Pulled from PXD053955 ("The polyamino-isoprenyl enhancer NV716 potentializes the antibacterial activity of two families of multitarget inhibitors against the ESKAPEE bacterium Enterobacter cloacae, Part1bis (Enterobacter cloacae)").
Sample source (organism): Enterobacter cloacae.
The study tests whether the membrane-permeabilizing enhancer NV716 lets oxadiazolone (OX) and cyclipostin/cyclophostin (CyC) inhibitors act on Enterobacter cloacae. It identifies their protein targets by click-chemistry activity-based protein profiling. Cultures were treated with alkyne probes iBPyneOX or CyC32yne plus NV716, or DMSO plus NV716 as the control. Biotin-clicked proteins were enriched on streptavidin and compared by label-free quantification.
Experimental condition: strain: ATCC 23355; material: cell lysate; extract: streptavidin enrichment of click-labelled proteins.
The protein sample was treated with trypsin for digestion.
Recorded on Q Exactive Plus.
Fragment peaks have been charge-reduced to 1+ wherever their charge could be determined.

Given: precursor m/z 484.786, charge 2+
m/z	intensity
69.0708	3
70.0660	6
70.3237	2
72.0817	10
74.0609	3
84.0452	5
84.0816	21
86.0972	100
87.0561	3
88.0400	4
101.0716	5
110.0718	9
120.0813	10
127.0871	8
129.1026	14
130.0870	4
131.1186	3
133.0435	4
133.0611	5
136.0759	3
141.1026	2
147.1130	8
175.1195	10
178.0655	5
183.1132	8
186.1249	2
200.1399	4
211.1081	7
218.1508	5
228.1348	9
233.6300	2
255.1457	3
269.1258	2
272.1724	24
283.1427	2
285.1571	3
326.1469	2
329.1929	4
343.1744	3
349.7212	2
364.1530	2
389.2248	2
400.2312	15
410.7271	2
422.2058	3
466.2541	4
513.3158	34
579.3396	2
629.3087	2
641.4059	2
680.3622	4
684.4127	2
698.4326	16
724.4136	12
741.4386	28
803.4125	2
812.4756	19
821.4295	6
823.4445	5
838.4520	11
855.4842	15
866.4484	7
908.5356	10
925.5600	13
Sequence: INGK(+43.01)LQPR
Match confidence: 60%
Alternatives: INGK(+43.01)IQPR [25%]
Measured neutral mass: 967.557 Da
What each peak is (top candidate): 70.0660 = imm(P); 84.0452 = imm(Q-NH3); 86.0972 = imm(L/I); 87.0561 = imm(N); 101.0716 = imm(Q); 175.1195 = y1; 200.1399 = a2; 211.1081 = b2-NH3; 228.1348 = b2; 255.1457 = y2-NH3; 272.1724 = y2; 285.1571 = b3; 343.1744 = NGK(+43.01) internal; 400.2312 = y3; 513.3158 = y4; 684.4127 = y5; 724.4136 = y6-NH3; 741.4386 = y6; 838.4520 = y7-NH3; 855.4842 = y7